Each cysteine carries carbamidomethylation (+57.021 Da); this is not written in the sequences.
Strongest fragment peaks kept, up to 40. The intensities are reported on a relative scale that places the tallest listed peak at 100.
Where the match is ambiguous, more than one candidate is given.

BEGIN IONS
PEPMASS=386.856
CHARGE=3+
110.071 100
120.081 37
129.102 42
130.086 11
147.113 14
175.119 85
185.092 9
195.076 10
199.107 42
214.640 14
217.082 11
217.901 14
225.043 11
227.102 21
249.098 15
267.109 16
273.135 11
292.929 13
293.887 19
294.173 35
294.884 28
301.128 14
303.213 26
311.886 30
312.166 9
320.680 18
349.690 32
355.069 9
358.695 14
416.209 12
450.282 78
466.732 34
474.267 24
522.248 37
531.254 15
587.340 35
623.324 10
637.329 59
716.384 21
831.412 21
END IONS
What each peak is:
mz,ion
110.071,Imm-H
120.081,Imm-F
175.119,y1
199.107,a2
217.082,internal-TD
227.102,b2
249.098,internal-EH-H2O
267.109,internal-EH
294.173,y4(2+)
303.213,y2
349.690,y5-H2O(2+)
358.695,y5(2+)
416.209,y6(2+)
450.282,y3
466.732,y7(2+)
522.248,y8-H2O(2+)
531.254,y8(2+)
587.340,y4
716.384,y5
831.412,y6
Suggested sequence: PETDEHFKR [near certain]
Molecular formula: C50H75N15O17 | Theoretical neutral mass: 1157.5465 Da | Share of listed intensity explained: 65% | Bond coverage: 8 of 8 | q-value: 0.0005 | Protein: Na(+)/H(+) exchange regulatory cofactor NHE-RF2 (NHERF2, Q15599) | Order not shown by the fragments: none

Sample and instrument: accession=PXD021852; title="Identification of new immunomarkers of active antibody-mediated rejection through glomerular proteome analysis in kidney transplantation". Source species: Homo sapiens. Sample details: material: laser-microdissected glomeruli from FFPE kidney allograft biopsy. The proteins were cleaved with trypsin. Spectrometer: Orbitrap Fusion Lumos.